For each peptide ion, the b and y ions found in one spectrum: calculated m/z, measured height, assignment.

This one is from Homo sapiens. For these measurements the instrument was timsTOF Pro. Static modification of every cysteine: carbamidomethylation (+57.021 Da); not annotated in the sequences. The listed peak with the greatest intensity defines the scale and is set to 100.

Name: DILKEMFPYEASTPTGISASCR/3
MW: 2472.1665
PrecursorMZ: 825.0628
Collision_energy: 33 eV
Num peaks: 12
342.202 49 b3
487.754 51 b8++
493.219 31 y4
525.256 68 y10++
580.251 50 y5
730.380 100 b6
750.356 24 y7
851.404 46 y8
877.449 70 b7
948.457 74 y9
974.502 23 b8
1150.035 9 b21++

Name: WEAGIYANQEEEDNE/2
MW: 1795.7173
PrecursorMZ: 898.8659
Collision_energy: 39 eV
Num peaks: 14
377.130 90 y3
387.166 86 b3
444.188 69 b4
506.173 75 y4
557.272 13 b5
635.216 53 y5
720.335 63 b6
764.258 71 y6
791.372 72 b7
892.317 100 y7
905.415 14 b8
1006.360 24 y8
1033.474 63 b9
1077.397 86 y9

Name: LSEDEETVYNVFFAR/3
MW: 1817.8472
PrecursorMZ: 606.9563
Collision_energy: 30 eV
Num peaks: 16
246.156 80 y2
377.206 10 y6++
393.224 88 y3
445.193 6 b4
458.737 82 y7++
540.293 100 y4
574.235 37 b5
639.361 28 y5
703.278 29 b6
753.404 65 y6
804.326 51 b7
903.394 22 b8
916.468 70 y7
1015.536 31 y8
1116.584 37 y9
1180.500 22 b10

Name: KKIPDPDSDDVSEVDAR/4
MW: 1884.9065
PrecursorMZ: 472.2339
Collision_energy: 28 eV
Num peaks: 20
246.156 58 y2
257.197 47 b2
361.183 50 y3
370.281 32 b3
397.724 51 b7++
441.240 73 b8++
460.251 26 y4
498.753 41 b9++
556.267 64 b10++
582.361 100 b5
589.294 4 y5
676.326 34 y6
713.838 51 b13++
775.394 27 y7
794.441 24 b7
881.473 25 b8
890.421 25 y8
996.500 40 b9
1005.448 23 y9
1111.527 36 b10

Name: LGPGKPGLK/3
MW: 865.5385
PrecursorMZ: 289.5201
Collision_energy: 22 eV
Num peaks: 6
317.218 80 y3
414.271 55 y4
453.282 100 b5
542.366 44 y5
550.335 91 b6
599.388 83 y6

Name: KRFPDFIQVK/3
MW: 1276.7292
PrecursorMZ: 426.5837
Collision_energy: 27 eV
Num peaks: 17
246.181 73 y2
285.203 8 b2
374.240 50 y3
375.213 100 y6++
396.214 80 b6++
432.272 60 b3
487.324 40 y4
516.785 36 b8++
529.325 52 b4
575.324 27 y9++
634.392 50 y5
644.352 55 b5
749.419 55 y6
791.420 30 b6
846.472 41 y7
904.504 29 b7
1032.562 52 b8

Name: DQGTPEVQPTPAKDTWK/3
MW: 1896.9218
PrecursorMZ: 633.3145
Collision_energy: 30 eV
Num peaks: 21
244.093 40 b2
301.114 47 b3
374.703 45 y6++
402.162 45 b4
423.229 40 y7++
434.240 21 y3
522.280 40 y9++
549.267 32 y4
586.309 26 y10++
628.257 22 b6
635.843 46 y11++
677.362 36 y5
700.364 29 y12++
748.891 100 y13++
799.415 33 y14++
827.925 35 y15++
845.452 30 y7
855.384 33 b8
946.499 25 y8
1043.552 40 y9
1270.679 25 y11

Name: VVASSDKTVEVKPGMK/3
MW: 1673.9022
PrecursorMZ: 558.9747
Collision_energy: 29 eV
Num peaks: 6
432.228 84 y4
659.855 100 y12++
738.890 70 y14++
788.424 52 y15++
887.483 98 b9
887.502 77 y8

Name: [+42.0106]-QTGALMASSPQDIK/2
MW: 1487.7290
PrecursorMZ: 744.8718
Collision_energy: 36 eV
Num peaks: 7
272.124 50 b2
400.183 97 b4
503.282 100 y4
715.344 44 b7
774.399 63 y7
986.461 69 b10
1089.561 45 y10